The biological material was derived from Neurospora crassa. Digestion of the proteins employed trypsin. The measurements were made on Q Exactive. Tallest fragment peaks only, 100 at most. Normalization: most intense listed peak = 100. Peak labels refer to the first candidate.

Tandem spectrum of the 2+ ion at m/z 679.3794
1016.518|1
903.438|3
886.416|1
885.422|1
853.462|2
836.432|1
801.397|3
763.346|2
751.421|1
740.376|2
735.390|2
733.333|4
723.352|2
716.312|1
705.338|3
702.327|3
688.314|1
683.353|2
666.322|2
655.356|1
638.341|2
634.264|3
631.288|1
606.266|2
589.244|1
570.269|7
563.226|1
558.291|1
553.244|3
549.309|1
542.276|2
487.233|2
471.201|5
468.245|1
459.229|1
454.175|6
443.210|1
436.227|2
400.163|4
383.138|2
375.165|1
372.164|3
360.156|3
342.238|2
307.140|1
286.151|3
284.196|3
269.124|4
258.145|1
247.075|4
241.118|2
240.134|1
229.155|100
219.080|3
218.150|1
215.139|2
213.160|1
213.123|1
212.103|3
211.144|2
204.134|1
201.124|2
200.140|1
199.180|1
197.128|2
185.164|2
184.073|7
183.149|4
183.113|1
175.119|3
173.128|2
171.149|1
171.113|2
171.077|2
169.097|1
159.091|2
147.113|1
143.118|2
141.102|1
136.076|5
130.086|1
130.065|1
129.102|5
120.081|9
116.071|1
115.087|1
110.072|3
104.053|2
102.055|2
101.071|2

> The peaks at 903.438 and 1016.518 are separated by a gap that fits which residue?
Observed difference: 113.080. Matching residue: leucine or isoleucine (L/I). Residue mass: 113.084.

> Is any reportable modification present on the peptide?
Nope.

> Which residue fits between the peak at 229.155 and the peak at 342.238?
A gap of 113.083 fits leucine or isoleucine (L/I), residue mass 113.084.

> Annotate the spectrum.
ion	m/z
Imm-M	104.05
Imm-Y	136.08
internal AV-CO	143.12
internal AV	171.11
internal VL-CO	185.16
y2-H2O+	211.14
internal PN	212.10
internal VL	213.16
y2+	229.16
internal PNG	269.12
internal AVL	284.20
y3+	342.24
b3+	375.17
internal PNGM	400.16
internal PNGMA	471.20
b5+	563.23
internal PNGMAV	570.27
a6+	606.27
b6+	634.26
a7+	705.34
b7-NH3+	716.31
b7+	733.33
b9-H2O+	885.42
b9-NH3+	886.42
b9+	903.44
b10+	1016.52

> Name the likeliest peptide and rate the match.
YPNGMAVLGLLPL - 0.99

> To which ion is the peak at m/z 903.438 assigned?
The annotation at m/z 903.438 is b9+, which stands for the first 9 residues (YPNGMAVLG), charge 1+.